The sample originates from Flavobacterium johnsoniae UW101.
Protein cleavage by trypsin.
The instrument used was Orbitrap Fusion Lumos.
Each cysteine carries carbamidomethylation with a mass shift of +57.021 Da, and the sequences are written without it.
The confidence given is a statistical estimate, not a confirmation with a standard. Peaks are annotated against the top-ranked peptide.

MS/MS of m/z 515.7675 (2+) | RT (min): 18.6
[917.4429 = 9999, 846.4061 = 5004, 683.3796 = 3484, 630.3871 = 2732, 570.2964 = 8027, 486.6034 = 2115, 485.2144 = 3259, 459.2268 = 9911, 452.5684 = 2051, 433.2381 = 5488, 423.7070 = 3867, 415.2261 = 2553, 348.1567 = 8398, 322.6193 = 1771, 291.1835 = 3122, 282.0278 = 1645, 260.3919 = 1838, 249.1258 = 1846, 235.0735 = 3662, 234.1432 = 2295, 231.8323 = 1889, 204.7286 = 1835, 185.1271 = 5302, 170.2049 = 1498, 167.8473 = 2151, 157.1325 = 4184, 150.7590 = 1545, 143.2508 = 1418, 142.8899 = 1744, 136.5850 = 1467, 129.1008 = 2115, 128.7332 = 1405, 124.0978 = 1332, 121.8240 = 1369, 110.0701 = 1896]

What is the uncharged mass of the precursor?
1029.520 Da, which is the difference m/z − 1.00728 multiplied by 2.

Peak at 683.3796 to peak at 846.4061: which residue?
Subtraction gives 163.0265, which matches the residue mass of methionine (M) with dioxidation (163.0303).

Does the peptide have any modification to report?
Yes, as follows: dioxidation on M3.

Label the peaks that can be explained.
  234.1432 y2
  433.2381 y4
  570.2964 y5
  683.3796 y6
  846.4061 y7
  423.7070 y7++
  917.4429 y8
  459.2268 y8++
  185.1271 b2
  348.1567 b3
  129.1008 y1-H2O
  415.2261 y4-H2O
  157.1325 a2
  235.0735 internal AM[Dioxidation]
  485.2144 internal AM[Dioxidation]IH
  110.0701 imm. H

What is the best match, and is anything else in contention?
- IAM[Dioxidation]IHAQSK - 90%

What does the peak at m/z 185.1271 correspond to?
m/z 185.1271 is identified as b2, representing the first 2 residues (IA), charge 1+.

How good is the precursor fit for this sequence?
Error -7.0 ppm vs. calculated m/z 515.7711.

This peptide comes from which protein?
Candidate beta-glycosidase Glycoside hydrolase family 3 (Fjoh_3389, A5FEH0), residues 52 to 60.